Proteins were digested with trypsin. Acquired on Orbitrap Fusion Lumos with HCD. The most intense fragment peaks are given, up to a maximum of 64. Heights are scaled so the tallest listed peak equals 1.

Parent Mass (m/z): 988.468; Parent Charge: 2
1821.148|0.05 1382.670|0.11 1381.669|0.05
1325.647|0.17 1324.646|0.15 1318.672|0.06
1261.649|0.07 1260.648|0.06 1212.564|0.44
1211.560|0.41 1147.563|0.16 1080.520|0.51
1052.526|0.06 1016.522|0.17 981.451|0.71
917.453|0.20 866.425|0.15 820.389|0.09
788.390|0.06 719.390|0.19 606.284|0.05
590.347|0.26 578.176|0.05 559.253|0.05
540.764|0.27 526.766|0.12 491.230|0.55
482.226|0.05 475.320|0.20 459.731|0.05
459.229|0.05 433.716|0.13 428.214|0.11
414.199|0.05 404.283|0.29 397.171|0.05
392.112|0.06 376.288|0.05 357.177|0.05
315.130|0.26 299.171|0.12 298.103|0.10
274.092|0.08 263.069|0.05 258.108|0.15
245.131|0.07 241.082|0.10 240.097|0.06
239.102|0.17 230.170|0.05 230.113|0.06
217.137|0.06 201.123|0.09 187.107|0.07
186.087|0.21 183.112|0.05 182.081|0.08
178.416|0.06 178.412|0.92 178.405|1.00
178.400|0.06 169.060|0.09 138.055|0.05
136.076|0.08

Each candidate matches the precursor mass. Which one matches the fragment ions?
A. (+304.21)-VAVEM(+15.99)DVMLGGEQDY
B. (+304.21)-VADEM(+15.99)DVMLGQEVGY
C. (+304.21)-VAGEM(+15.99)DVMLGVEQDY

The answer is B, (+304.21)-VADEM(+15.99)DVMLGQEVGY. Count the b and y ions that match: 3 for A, 12 for B and 3 for C.

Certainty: confident
Fragment ions: 981.451 is b6, 1080.520 is b7, 1212.564 is b8 13C, 1211.560 is b8, 404.283 is b1, 315.130 is int(GQE), 590.347 is b3, 917.453 is b6-64, 475.320 is b2, 719.390 is b4, 1016.522 is b7-64, 1325.647 is b9 13C, 239.102 is y2, 1147.563 is b8-64, 866.425 is b5, 1324.646 is b9, 299.171 is int(LGQ), 428.214 is int(LGQE), 182.081 is y1, 136.076 is imm(Y), 1261.649 is b9-64 13C, 1052.526 is a7, 392.112 is int(DEM(+15.99)), 1260.648 is b9-64, 414.199 is int(GQEV), 357.177 is int(QEV), 1381.669 is b10, 459.229 is int(DVML), 376.288 is a1